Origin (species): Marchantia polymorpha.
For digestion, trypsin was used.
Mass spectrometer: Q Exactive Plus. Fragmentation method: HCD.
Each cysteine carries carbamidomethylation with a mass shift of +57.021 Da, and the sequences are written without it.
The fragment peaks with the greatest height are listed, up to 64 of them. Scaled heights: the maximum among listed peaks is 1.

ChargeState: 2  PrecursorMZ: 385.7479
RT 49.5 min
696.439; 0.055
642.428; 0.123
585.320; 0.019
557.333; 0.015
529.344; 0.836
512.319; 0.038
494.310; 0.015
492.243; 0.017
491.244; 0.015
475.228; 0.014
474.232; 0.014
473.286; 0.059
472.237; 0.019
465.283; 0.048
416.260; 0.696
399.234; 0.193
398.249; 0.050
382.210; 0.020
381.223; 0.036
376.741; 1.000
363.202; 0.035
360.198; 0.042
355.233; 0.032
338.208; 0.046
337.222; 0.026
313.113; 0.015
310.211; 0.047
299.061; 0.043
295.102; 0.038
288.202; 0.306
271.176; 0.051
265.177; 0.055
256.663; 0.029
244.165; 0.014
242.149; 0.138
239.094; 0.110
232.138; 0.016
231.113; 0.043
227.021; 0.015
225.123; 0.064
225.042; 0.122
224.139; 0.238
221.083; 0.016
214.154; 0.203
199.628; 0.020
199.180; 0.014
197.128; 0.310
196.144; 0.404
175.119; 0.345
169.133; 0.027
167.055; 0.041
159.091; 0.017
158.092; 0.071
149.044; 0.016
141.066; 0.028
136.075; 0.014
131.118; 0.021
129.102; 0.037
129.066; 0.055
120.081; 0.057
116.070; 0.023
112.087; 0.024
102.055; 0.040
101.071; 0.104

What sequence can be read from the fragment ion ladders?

The precursor appears at m/z 385.7479 with charge 2+; its neutral mass is 769.481 Da.

Starting from water plus a proton (19.018), the y series reads from the C-terminus:
y1 175.119: +156.101 = R
y2 288.202: +113.083 = L/I
y(n) 416.260: +128.058 = a gap that could be Q, or A + G
y(n) 529.344: +113.084 = L/I
y(n) 642.428: +113.084 = L/I
Intact peptide (MH+) less the final y ion: 128.06 = Q

b series, N-terminal residue first, counted from a proton (1.007):
b2 242.149: +241.142 = a gap that could be L/I + Q
b3 355.233: +113.084 = L/I

Together the steps give QLL[gap 128.058]LR, with each open stretch written as its mass. Mass does not tell L from I, so L stands for either.

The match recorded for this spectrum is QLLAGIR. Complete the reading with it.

128.058 Da is AG, whose residues add up to 128.059.
Whole peptide: calculated 769.481 Da, measured 769.481.

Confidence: confident
Peak annotations: 376.741 parent-H2O++ | 529.344 y5 | 416.260 y4 | 175.119 y1 | 288.202 y2 | 224.139 b2-H2O | 214.154 a2 | 399.234 y4-NH3 | 242.149 b2 | 642.428 y6 | 101.071 a1 | 158.092 y1-NH3 | 225.123 b2-NH3 | 265.177 y5++ | 129.066 AG internal | 271.176 y2-NH3 | 398.249 y4-H2O | 465.283 b5-H2O | 338.208 b3-NH3 | 512.319 y5-NH3 | 355.233 b3 | 256.663 y5-NH3++ | 337.222 b3-H2O | 112.087 imm(R-NH3)